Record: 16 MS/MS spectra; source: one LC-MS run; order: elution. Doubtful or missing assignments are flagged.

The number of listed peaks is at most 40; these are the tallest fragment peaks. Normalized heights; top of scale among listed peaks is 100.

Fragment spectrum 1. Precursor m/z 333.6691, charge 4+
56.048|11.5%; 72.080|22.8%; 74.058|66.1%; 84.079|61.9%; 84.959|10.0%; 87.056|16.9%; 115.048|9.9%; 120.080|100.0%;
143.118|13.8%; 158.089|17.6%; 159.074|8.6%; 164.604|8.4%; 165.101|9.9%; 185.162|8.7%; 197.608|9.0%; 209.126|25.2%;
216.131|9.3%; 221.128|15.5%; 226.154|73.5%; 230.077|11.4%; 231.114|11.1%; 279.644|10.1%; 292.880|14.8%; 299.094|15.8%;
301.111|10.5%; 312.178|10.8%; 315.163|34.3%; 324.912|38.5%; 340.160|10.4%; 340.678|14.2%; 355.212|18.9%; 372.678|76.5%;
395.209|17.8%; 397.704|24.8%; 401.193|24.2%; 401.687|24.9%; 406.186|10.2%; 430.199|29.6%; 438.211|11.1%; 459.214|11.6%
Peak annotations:
| m/z | ion |
|---|---|
| 312.178 | y_2 +HR |
| 459.214 | y_3 +M(+15.99) |
| 279.644 | y_4++ +V |
| 315.163 | y_5++ +A |
| 372.678 | y_6++ +D |
| 226.154 | b_2 +KP |
| 340.678 | y_6-CH4SO++ |
| 209.126 | b_2-NH3 |
| 355.212 | b_3-H2O |
| 230.077 | internal-GGD |
| 72.080 | imm. V |
| 84.079 | imm. K-NH3 |
| 120.080 | imm. F |
Interpretation: KPFTGGDAVM(+15.99)HR 99%
Calculated monoisotopic mass: 1330.6452 Da | Intensity explained: 51% | Measured neutral mass: 1330.647 Da

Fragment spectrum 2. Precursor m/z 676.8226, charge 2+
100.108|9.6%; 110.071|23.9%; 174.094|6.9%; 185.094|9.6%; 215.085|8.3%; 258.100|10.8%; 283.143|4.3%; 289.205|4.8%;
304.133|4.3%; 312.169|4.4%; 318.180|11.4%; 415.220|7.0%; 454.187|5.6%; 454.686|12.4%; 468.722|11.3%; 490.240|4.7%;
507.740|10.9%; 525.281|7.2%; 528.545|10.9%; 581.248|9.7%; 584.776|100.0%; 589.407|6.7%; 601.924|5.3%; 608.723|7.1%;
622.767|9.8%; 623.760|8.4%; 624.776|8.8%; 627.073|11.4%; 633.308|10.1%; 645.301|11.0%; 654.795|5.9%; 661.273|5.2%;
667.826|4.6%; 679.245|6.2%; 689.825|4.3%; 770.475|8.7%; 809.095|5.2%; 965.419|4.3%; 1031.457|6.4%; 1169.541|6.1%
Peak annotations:
| m/z | ion |
|---|---|
| 318.180 | y_3 +NGK |
| 584.776 | y_10++ |
| 633.308 | y_11++ +P |
| 185.094 | b_2 +SP |
| 581.248 | b_5 +HC(+57.02)V |
| 507.740 | y_9-NH3++ |
| 624.776 | y_11-NH3++ |
| 667.826 | prec-H2O++ |
| 110.071 | imm. H |
Interpretation: SPHC(+57.02)VEVEPNGK 85%
Calculated monoisotopic mass: 1351.6190 Da | Intensity explained: 46% | Measured neutral mass: 1351.631 Da

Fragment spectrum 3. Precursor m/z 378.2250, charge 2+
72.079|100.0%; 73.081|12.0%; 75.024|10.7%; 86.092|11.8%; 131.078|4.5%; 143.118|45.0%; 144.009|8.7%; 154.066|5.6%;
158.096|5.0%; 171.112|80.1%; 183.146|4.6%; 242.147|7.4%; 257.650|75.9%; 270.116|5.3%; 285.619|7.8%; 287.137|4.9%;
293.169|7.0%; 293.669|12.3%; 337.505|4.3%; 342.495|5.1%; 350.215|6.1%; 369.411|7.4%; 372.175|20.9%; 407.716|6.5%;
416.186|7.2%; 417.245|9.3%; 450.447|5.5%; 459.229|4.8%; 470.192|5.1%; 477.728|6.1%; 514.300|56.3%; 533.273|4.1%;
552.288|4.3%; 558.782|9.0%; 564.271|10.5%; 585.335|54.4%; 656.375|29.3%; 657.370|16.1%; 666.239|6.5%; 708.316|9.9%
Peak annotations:
| m/z | ion |
|---|---|
| 417.245 | y_3 +LER |
| 514.300 | y_4 +P |
| 257.650 | y_4++ |
| 585.335 | y_5 +A |
| 293.169 | y_5++ |
| 656.375 | y_6 +A |
| 171.112 | b_2 +VA |
| 242.147 | b_3 +A |
| 287.137 | y_2-NH3 |
| 143.118 | a_2 |
| 72.079 | imm. V |
| 73.081 | imm. V 13C |
Interpretation: VAAPLER 90%
Calculated monoisotopic mass: 754.4337 Da | Intensity explained: 69% | Measured neutral mass: 754.435 Da

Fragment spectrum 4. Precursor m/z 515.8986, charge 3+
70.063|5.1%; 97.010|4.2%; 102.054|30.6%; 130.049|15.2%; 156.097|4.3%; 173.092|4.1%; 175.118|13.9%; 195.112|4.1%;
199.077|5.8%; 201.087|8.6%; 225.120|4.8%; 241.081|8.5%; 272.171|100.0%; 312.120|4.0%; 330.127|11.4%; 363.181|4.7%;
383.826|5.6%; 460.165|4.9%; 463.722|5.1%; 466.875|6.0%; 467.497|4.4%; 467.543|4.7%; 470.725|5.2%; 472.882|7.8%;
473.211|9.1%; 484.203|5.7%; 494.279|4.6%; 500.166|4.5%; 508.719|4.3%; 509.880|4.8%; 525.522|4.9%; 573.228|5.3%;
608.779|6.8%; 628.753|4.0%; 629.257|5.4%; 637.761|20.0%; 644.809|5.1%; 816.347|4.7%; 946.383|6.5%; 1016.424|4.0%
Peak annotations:
| m/z | ion |
|---|---|
| 175.118 | y_1 +R |
| 272.171 | y_2 +P |
| 470.725 | y_7++ |
| 608.779 | y_9++ +EF |
| 472.882 | y_11+++ +EA |
| 130.049 | b_1 +(+42.01)-S |
| 330.127 | b_3 +EA |
| 637.761 | b_10++ |
| 241.081 | b_2-H2O |
| 312.120 | b_3-H2O |
| 628.753 | b_10-H2O++ |
| 629.257 | b_10-NH3++ |
| 102.054 | a_1 |
| 173.092 | internal-EA-CO |
| 201.087 | internal-EA |
| 70.063 | imm. P |
Interpretation: (+42.01)-SEAEFHEMRDPR 90%
Calculated monoisotopic mass: 1544.6678 Da | Intensity explained: 67% | Measured neutral mass: 1544.674 Da

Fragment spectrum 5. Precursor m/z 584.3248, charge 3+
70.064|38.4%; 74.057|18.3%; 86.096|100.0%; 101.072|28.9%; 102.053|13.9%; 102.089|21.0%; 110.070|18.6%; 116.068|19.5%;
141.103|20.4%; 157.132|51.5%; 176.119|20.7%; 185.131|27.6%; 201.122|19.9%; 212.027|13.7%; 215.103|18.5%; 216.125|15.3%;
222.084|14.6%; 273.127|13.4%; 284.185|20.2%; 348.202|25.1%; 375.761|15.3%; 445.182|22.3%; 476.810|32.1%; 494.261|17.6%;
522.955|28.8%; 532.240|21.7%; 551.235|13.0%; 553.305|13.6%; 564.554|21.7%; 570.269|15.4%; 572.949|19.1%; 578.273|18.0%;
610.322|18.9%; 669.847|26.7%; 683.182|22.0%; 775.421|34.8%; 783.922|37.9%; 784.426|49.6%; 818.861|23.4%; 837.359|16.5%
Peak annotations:
| m/z | ion |
|---|---|
| 610.322 | y_10++ |
| 783.922 | y_13++ +PLH |
| 522.955 | y_13+++ |
| 185.131 | b_2 +IA |
| 669.847 | y_11-H2O++ |
| 775.421 | y_13-NH3++ |
| 157.132 | a_2 |
| 348.202 | internal-PLH |
| 70.064 | imm. P |
| 86.096 | imm. L/I |
| 101.072 | imm. Q |
| 110.070 | imm. H |
| 784.426 | y_13++ 13C |
Interpretation: IAPLHPLQNNTLTYR 60%
Measured neutral mass: 1749.953 Da

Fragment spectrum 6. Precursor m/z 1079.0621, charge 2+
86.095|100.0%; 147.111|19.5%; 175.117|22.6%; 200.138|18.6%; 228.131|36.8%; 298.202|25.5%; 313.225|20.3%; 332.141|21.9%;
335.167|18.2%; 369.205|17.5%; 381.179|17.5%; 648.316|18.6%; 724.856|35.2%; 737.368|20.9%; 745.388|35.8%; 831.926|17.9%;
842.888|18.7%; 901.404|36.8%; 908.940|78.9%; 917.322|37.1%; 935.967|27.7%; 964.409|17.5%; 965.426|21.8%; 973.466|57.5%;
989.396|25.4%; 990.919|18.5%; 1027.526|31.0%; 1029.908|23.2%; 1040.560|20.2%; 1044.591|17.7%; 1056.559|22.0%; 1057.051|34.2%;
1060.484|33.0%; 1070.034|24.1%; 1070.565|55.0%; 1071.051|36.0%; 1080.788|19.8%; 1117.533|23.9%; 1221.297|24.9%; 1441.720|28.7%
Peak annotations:
| m/z | ion |
|---|---|
| 175.117 | y_1 +R |
| 745.388 | y_7 |
| 1117.533 | y_10 +GWE |
| 908.940 | y_17++ |
| 228.131 | b_2 +NL |
| 1040.560 | b_10 |
| 200.138 | a_2 |
| 313.225 | a_3 |
| 1070.034 | prec-H2O++ |
| 86.095 | imm. L/I |
Interpretation: NLIPTGLHGHGWEPDASVTR 90%
Calculated monoisotopic mass: 2156.0763 Da | Intensity explained: 32% | Measured neutral mass: 2156.110 Da

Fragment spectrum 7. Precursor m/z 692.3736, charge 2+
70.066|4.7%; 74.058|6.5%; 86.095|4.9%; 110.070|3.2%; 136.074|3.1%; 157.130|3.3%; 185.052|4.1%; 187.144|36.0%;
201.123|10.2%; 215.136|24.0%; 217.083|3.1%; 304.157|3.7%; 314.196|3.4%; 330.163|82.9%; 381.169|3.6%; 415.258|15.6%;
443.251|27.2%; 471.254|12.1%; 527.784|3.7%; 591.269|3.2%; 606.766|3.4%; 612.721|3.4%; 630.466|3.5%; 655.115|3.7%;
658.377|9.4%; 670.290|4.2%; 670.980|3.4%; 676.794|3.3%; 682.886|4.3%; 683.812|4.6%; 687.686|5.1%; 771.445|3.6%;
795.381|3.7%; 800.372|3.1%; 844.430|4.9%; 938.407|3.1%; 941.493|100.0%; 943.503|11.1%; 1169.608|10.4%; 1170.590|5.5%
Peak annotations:
| m/z | ion |
|---|---|
| 658.377 | y_6 |
| 844.430 | y_8 +DA |
| 941.493 | y_9 +P |
| 471.254 | y_9++ |
| 527.784 | y_10++ +I |
| 1169.608 | y_11 +D |
| 215.136 | b_2 +TI |
| 330.163 | b_3 +D |
| 443.251 | b_4 +I |
| 187.144 | a_2 |
| 415.258 | a_4 |
| 70.066 | imm. P |
| 86.095 | imm. L/I |
Interpretation: TIDIPDAPATLEK 90%
Calculated monoisotopic mass: 1382.7293 Da | Intensity explained: 74% | Measured neutral mass: 1382.733 Da

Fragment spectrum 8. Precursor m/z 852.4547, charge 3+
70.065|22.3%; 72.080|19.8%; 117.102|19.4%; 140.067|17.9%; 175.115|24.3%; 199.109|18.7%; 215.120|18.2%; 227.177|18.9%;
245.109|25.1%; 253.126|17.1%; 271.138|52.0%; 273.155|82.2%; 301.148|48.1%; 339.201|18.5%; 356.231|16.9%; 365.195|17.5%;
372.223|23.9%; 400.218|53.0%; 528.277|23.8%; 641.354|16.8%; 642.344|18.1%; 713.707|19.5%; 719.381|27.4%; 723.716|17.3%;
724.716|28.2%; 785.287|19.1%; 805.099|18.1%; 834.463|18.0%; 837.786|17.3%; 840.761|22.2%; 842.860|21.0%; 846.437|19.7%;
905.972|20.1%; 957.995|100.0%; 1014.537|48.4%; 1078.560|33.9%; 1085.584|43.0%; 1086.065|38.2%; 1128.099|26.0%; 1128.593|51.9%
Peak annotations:
| m/z | ion |
|---|---|
| 957.995 | y_17++ |
| 1014.537 | y_18++ +I |
| 1078.560 | y_19++ +Q |
| 1128.099 | y_20++ +V |
| 301.148 | b_4 |
| 400.218 | b_5 +V |
| 528.277 | b_6 +Q |
| 641.354 | b_7 +I |
| 905.972 | y_16-NH3++ |
| 273.155 | a_4 |
| 372.223 | a_5 |
| 846.437 | prec-H2O+++ |
| 70.065 | imm. P |
| 72.080 | imm. V |
| 1128.593 | y_20++ 13C |
Interpretation: GSGVVQISQNSTSPELTSRPELLR 60%
Measured neutral mass: 2554.342 Da

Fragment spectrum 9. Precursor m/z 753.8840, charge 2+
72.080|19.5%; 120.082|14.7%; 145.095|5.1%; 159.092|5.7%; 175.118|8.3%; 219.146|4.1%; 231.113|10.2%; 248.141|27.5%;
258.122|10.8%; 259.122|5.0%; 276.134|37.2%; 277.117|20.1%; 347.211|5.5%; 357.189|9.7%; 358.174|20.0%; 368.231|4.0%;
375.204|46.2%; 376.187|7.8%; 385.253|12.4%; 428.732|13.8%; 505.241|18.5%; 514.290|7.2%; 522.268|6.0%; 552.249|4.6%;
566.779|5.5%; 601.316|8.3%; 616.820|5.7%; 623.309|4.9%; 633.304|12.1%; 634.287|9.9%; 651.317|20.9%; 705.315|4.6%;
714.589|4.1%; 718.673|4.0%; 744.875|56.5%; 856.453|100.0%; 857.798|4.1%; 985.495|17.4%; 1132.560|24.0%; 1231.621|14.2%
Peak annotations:
| m/z | ion |
|---|---|
| 175.118 | y_1 +R |
| 385.253 | y_3 +PL |
| 514.290 | y_4 +E |
| 856.453 | y_8 |
| 428.732 | y_8++ |
| 985.495 | y_9 +E |
| 1132.560 | y_10 +F |
| 566.779 | y_10++ |
| 1231.621 | y_11 +V |
| 276.134 | b_2 +QF |
| 375.204 | b_3 +V |
| 522.268 | b_4 +F |
| 651.317 | b_5 +E |
| 368.231 | y_3-NH3 |
| 258.122 | b_2-H2O |
| 357.189 | b_3-H2O |
| 358.174 | b_3-NH3 |
| 505.241 | b_4-NH3 |
| 633.304 | b_5-H2O |
| 634.287 | b_5-NH3 |
| 248.141 | a_2 |
| 347.211 | a_3 |
| 744.875 | prec-H2O++ |
| 277.117 | internal-FE |
| 376.187 | internal-VFE |
| 72.080 | imm. V |
| 120.082 | imm. F |
Interpretation: QFVFEPGTSEPLR 99%
Calculated monoisotopic mass: 1505.7514 Da | Intensity explained: 89% | Measured neutral mass: 1505.753 Da

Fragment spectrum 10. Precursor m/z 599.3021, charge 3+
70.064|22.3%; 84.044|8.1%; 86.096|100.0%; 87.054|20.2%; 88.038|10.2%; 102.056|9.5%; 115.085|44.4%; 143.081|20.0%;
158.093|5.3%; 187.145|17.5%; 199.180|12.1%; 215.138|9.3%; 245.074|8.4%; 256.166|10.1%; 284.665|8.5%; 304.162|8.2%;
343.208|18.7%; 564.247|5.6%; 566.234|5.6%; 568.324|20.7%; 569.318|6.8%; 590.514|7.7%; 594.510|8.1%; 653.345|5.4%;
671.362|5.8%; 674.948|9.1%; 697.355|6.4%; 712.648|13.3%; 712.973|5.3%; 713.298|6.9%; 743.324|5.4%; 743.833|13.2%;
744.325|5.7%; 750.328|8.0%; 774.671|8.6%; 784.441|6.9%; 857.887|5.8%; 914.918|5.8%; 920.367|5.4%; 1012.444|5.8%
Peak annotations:
| m/z | ion |
|---|---|
| 343.208 | y_3 +PAR |
| 568.324 | y_5 +PQ |
| 284.665 | y_5++ |
| 697.355 | y_6 +E |
| 215.138 | b_2 +TL |
| 671.362 | b_6 |
| 784.441 | b_7 +I |
| 158.093 | y_1-NH3 |
| 653.345 | b_6-H2O |
| 187.145 | a_2 |
| 245.074 | internal-ED |
| 70.064 | imm. P |
| 84.044 | imm. E-H2O |
| 86.096 | imm. L/I |
| 88.038 | imm. D |
| 102.056 | imm. E |
Interpretation: TLLDDIIAEDEPQPAR 90%
Calculated monoisotopic mass: 1794.9000 Da | Intensity explained: 52% | Measured neutral mass: 1794.884 Da

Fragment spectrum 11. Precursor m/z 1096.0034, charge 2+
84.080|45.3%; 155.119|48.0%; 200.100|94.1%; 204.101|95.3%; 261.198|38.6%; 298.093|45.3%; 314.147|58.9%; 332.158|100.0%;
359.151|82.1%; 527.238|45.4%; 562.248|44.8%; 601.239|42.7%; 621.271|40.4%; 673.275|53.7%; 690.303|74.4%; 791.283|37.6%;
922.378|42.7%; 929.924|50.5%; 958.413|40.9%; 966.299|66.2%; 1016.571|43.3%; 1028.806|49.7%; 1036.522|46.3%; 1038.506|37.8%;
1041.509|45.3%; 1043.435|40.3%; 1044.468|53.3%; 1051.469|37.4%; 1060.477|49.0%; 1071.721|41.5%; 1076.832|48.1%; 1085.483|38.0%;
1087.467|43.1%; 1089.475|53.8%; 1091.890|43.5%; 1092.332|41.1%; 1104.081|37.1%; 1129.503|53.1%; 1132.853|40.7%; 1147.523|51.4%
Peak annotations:
| m/z | ion |
|---|---|
| 204.101 | y_2 +NA |
| 332.158 | y_3 +Q |
| 562.248 | y_5 +TE |
| 690.303 | y_6 +Q |
| 1060.477 | y_9 +QLE |
| 1147.523 | y_10 +S |
| 527.238 | b_5 |
| 1044.468 | b_10 |
| 314.147 | y_3-H2O |
| 673.275 | y_6-NH3 |
| 1129.503 | y_10-H2O |
| 1087.467 | prec-NH3++ |
Interpretation: TPEQAMSDLASQLEQTEQNA 90%
Calculated monoisotopic mass: 2189.9747 Da | Intensity explained: 35% | Measured neutral mass: 2189.992 Da

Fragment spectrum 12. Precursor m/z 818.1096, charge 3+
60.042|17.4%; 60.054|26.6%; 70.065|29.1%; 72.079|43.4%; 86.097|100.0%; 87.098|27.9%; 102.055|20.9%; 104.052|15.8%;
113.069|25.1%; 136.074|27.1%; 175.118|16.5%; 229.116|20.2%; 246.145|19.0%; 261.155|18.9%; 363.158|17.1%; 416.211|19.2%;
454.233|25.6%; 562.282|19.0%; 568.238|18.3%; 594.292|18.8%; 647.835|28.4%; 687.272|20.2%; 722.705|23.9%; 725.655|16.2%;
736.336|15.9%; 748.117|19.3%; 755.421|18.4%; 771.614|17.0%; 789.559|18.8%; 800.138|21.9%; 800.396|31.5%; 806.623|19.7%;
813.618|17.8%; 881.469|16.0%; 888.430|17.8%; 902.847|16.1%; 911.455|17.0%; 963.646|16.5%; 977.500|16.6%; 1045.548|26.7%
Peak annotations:
| m/z | ion |
|---|---|
| 175.118 | y_1 +R |
| 1045.548 | y_9 |
| 647.835 | b_11++ |
| 911.455 | b_16++ |
| 800.396 | y_14-NH3++ |
| 454.233 | internal-PQLD |
| 70.065 | imm. P |
| 72.079 | imm. V |
| 86.097 | imm. L/I |
| 102.055 | imm. E |
Interpretation: IRPQLDLEAEEIDAEVLETLR 60%
Measured neutral mass: 2451.307 Da

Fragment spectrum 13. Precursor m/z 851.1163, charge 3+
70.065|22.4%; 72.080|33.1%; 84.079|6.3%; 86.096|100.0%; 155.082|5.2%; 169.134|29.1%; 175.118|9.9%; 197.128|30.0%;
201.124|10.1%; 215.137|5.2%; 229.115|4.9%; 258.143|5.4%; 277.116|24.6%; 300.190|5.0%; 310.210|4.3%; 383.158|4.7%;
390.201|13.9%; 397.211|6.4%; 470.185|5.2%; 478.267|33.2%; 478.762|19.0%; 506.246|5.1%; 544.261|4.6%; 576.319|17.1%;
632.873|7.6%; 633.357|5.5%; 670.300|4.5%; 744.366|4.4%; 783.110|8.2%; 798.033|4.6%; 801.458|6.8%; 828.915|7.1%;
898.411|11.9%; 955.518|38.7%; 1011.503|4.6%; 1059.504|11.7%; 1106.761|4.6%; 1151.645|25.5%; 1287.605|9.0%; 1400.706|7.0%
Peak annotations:
| m/z | ion |
|---|---|
| 175.118 | y_1 +R |
| 801.458 | y_7 |
| 955.518 | y_9 +PG |
| 478.267 | y_9++ |
| 1151.645 | y_11 +PV |
| 576.319 | y_11++ |
| 632.873 | y_12++ +I |
| 277.116 | b_2 +FE |
| 390.201 | b_3 +I |
| 744.366 | b_6 +PQE |
| 1059.504 | b_9 +DTV |
| 1287.605 | b_11 +LD |
| 1400.706 | b_12 +I |
| 155.082 | internal-PG |
| 169.134 | internal-PV-CO |
| 197.128 | internal-PV |
| 201.124 | internal-TV |
| 397.211 | internal-PGEL |
| 70.065 | imm. P |
| 72.080 | imm. V |
| 86.096 | imm. L/I |
Interpretation: FEIPQEDTVLDIPVPGELAVVDR 90%
Calculated monoisotopic mass: 2550.3217 Da | Intensity explained: 79% | Measured neutral mass: 2550.327 Da

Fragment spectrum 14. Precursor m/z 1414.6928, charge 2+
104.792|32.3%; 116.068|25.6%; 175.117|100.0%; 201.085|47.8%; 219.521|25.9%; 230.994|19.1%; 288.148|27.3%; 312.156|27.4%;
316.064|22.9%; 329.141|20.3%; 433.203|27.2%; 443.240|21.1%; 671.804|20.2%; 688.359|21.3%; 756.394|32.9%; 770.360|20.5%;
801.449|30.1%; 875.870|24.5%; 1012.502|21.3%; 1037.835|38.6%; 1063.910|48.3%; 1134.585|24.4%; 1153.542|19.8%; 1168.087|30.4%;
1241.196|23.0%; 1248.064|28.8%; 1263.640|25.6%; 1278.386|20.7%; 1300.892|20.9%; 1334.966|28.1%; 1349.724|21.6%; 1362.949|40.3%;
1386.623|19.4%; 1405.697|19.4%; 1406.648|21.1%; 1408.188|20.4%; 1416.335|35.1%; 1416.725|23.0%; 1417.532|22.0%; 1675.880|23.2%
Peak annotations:
| m/z | ion |
|---|---|
| 175.117 | y_1 +R |
| 433.203 | y_3 +EE |
| 688.359 | y_6 +LAA |
| 801.449 | y_7 +L |
| 1134.585 | y_10 +GEF |
| 1263.640 | y_11 +E |
| 1675.880 | y_15 |
| 1153.542 | b_10 |
| 1012.502 | y_18-NH3++ |
| 770.360 | b_7-H2O |
| 1405.697 | prec-H2O++ |
Interpretation: LETVESELHDIAVEEGEFLLAAEER 90%
Calculated monoisotopic mass: 2827.3763 Da | Intensity explained: 30% | Measured neutral mass: 2827.371 Da

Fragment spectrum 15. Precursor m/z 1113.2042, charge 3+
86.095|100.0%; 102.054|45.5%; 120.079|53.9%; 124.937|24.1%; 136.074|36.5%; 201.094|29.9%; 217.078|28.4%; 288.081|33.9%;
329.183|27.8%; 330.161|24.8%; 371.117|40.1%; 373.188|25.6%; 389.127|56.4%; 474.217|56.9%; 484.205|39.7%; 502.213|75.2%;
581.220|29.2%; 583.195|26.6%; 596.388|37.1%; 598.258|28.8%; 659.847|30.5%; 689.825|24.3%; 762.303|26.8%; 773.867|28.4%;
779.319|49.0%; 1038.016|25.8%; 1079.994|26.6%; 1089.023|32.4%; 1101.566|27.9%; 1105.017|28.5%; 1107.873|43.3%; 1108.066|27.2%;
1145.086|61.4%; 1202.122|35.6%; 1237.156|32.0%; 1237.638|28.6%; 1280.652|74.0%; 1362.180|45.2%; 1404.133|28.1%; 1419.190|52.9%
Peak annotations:
| m/z | ion |
|---|---|
| 596.388 | y_5 |
| 659.847 | y_12++ |
| 1101.566 | y_19++ |
| 1145.086 | y_20++ +S |
| 1237.156 | y_22++ +AI |
| 1280.652 | y_23++ +S |
| 1362.180 | y_24++ +Y |
| 1419.190 | y_25++ +N |
| 371.117 | b_4-NH3 |
| 484.205 | b_5-NH3 |
| 598.258 | b_6-NH3 |
| 329.183 | internal-TLN |
| 86.095 | imm. L/I |
| 102.054 | imm. E |
| 120.079 | imm. F |
| 136.074 | imm. Y |
Interpretation: NGDTLNYSAISELTTYYIGFSMSNVPKPVR 90%
Calculated monoisotopic mass: 3336.6336 Da | Intensity explained: 47% | Measured neutral mass: 3336.591 Da

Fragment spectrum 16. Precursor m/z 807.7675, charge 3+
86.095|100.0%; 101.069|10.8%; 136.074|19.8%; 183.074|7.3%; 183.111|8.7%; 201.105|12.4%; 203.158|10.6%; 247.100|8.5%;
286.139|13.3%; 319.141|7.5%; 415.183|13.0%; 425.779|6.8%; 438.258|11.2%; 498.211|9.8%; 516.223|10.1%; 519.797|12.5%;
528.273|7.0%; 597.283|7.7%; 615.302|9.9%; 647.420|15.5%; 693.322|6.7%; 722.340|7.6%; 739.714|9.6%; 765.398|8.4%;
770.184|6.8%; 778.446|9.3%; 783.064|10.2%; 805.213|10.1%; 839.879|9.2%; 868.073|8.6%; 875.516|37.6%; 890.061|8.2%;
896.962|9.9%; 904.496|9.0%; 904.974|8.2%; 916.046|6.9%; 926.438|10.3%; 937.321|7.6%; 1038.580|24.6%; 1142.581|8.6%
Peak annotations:
| m/z | ion |
|---|---|
| 647.420 | y_5 |
| 875.516 | y_7 +PM |
| 438.258 | y_7++ |
| 1038.580 | y_8 +Y |
| 519.797 | y_8++ |
| 286.139 | b_3 +GDL |
| 415.183 | b_4 +E |
| 516.223 | b_5 +T |
| 615.302 | b_6 +V |
| 1142.581 | b_11 |
| 498.211 | b_5-H2O |
| 597.283 | b_6-H2O |
| 86.095 | imm. L/I |
| 101.069 | imm. Q |
| 136.074 | imm. Y |
Interpretation: GDLETVLQNTALQYPMFLVLR 90%
Calculated monoisotopic mass: 2420.2774 Da | Intensity explained: 59% | Measured neutral mass: 2420.281 Da

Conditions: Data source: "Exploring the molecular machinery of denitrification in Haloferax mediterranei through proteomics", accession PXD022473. Taxonomy: Haloferax mediterranei ATCC 33500. Protease for the digest: trypsin. Acquired with CID fragmentation.